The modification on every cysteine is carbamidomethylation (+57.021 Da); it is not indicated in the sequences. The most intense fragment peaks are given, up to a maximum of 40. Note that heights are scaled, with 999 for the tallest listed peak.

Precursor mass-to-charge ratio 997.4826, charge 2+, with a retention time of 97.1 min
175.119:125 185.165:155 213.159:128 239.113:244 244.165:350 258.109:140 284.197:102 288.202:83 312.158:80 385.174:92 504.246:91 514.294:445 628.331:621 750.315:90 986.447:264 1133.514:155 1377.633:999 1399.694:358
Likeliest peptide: VLAEGFPFFGGEDPSAEPK
ID confidence: 0.90
Alternatives: -
Chemical formula: C93H132N20O29; Error: +1.9 ppm; Share of listed intensity explained: 66%; Backbone bonds with an ion: 7 of 18; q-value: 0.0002
Peak assignments:
244.165: y2
628.331: y6
986.447: y10
1133.514: y11
1377.633: y13
213.159: b2
284.197: b3
185.165: a2
258.109: int AEG
385.174: int PSAE

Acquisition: The sample is from Microbacterium sp. Experimental condition: strain: HG3. For digestion, trypsin was used. Instrument = Q Exactive HF.